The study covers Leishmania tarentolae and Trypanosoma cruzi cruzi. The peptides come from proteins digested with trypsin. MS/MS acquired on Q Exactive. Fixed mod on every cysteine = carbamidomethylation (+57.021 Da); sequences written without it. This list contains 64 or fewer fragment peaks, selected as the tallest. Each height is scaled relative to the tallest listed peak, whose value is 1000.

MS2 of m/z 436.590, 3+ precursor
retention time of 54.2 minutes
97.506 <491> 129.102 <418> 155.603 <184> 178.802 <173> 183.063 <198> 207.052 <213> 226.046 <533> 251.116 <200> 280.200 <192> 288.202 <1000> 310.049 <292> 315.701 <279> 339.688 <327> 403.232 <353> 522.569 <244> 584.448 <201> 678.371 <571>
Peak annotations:
mz,ion
288.202,y2
315.701,y5 2+
339.688,b6 2+
403.232,y3
678.371,b6
Top hit: IGRHVDVKDLR (probable)
PTMs: none | Calculated mass: 1306.7470 Da | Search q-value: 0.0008 | Neutral mass: 1306.748 Da | Order not fixed by the main ion series: I1-D6, V7-K8, L10-R11